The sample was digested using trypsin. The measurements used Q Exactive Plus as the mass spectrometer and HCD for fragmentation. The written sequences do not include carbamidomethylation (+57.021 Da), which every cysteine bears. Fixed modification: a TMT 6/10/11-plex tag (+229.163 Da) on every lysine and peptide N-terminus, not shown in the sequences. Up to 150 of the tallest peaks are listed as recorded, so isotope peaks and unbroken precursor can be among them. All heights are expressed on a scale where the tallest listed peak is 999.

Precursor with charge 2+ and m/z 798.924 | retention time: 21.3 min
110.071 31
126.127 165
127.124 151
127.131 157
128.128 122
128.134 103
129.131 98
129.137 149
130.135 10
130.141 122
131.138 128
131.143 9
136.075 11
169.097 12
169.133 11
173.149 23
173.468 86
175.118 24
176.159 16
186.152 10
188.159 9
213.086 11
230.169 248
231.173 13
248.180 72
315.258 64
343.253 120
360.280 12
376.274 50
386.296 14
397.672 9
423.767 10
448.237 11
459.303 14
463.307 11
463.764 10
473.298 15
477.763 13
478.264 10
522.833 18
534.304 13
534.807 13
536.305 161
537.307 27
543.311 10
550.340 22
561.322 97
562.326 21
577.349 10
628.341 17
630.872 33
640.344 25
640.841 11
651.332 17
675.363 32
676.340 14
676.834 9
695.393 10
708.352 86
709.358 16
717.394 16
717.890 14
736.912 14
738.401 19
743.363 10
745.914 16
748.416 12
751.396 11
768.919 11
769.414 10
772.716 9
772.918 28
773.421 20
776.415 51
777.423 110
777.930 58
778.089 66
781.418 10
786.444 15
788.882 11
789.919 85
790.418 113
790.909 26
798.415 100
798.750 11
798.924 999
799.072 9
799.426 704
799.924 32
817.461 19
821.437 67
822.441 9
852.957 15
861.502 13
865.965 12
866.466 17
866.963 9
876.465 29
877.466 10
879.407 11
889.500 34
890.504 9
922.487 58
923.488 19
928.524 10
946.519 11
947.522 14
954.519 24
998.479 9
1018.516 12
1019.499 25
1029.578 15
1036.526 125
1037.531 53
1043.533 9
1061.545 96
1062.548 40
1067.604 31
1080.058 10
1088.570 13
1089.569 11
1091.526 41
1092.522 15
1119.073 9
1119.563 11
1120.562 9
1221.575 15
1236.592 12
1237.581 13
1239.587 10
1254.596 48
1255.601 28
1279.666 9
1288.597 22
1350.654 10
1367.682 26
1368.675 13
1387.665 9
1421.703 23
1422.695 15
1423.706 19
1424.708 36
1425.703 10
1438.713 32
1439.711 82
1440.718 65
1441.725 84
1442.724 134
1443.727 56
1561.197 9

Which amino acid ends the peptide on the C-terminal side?
The residue is lysine (K).

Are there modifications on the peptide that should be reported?
Yes: dioxidation on W2.

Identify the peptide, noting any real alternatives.
LW(+31.99)NTLGDCK 90%

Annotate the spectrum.
y1 at 376.274, y2 at 536.305, y3 at 651.332, y4 at 708.352, y5 at 821.437, y6 at 922.487, y7 at 1036.526, y8 at 1254.596, b1 at 343.253, b2 at 561.322, b3 at 675.363, b4 at 776.415, b5 at 889.500, b6 at 946.519, b7 at 1061.545, b8 at 1221.575, y7-H2O at 1018.516, y7-NH3 at 1019.499, y8-H2O at 1236.592, b2-H2O at 543.311, b7-H2O at 1043.533, a1 at 315.258, a4 at 748.416, a5 at 861.502, prec-H2O 2+ at 789.919, prec-NH3 2+ at 790.418, prec 2+ at 798.924, tag ion at 230.169, tag reporter at 126.127, tag reporter at 127.124, tag reporter at 127.131, tag reporter at 128.128, tag reporter at 128.134, tag reporter at 129.131, tag reporter at 129.137, tag reporter at 130.135, tag reporter at 130.141, tag reporter at 131.138, tag reporter at 131.143, tag ion M+1 at 231.173, y2 M+1 at 537.307, b2 M+1 at 562.326, y4 M+1 at 709.358, prec 2+ M+1 at 799.426, prec 2+ M+2 at 799.924, y5 M+1 at 822.441, b5 M+1 at 890.504, y6 M+1 at 923.488, y7 M+1 at 1037.531, b7 M+1 at 1062.548, y8 M+1 at 1255.601

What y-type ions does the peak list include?
y1, y2, y3, y4, y5, y6, y7 and y8.

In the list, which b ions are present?
b1, b2, b3, b4, b5, b6, b7 and b8.

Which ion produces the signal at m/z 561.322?
At m/z 561.322: b2, corresponding to the first 2 residues (LW), charge 1+.